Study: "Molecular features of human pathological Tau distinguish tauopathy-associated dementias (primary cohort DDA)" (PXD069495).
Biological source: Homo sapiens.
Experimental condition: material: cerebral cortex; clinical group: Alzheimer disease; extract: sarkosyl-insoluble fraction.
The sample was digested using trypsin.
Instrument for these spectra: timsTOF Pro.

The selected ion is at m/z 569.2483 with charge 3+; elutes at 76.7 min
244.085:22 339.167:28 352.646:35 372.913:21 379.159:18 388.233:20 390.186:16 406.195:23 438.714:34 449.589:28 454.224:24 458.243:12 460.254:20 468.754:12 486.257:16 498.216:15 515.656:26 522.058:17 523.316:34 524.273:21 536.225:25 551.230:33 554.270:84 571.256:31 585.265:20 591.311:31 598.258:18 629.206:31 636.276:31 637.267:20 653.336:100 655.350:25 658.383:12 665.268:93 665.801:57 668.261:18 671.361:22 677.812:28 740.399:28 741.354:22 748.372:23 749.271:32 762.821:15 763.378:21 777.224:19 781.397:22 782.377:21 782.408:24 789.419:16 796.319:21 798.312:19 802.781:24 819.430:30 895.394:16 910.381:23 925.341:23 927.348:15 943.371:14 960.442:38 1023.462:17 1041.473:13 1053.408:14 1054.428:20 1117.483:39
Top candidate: KM(+15.99)EMEMEQVFEMK - tentative, 55% / KMEM(+15.99)EMEQVFEMK - tentative, 40%
Same sequence; the site is what is uncertain.
Species: Homo sapiens | Neutral mass: 1704.723 Da
Peak assignments (top candidate): 653.336 y5; 665.268 b5; 554.270 y4; 536.225 b4; 925.341 b7; 781.397 y6; 763.378 y6-H2O; 796.319 b6; 1023.462 y8-H2O; 1053.408 b8; 1041.473 y8